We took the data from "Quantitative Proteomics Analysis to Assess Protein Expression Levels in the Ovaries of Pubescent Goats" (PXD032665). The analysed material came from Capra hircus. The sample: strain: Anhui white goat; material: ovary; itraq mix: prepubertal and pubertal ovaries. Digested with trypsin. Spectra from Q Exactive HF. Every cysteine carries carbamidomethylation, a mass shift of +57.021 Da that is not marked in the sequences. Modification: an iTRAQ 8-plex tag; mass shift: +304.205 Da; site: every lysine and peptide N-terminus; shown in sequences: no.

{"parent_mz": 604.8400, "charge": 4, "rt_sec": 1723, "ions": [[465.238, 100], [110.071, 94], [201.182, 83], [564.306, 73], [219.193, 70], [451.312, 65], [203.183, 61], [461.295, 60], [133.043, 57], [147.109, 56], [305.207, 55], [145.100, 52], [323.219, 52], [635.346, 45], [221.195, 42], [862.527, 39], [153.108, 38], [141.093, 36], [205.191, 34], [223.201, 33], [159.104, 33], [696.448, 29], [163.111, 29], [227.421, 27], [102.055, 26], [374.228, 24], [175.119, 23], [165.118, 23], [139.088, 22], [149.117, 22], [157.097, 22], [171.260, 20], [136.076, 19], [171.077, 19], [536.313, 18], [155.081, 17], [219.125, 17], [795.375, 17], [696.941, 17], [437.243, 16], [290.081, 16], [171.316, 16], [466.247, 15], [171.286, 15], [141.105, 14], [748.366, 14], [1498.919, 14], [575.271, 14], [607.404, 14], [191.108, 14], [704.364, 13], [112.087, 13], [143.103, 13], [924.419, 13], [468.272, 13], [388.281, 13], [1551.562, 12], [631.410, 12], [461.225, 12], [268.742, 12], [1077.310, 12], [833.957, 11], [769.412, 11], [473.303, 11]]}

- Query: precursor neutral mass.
  2415.331 Da = 4 × (m/z − 1.00728).

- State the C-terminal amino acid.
  Lysine, symbol K.

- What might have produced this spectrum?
  CVACETPKPGTGVK [99%]

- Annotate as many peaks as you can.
  451.312 (y1), 607.404 (y3), 862.527 (y6), 696.448 (y8++), 465.238 (b1), 564.306 (b2), 635.346 (b3), 795.375 (b4), 924.419 (b5), 374.228 (y5-H2O++), 437.243 (a1), 536.313 (a2), 102.055 (immonium E), 133.043 (immonium C(cam))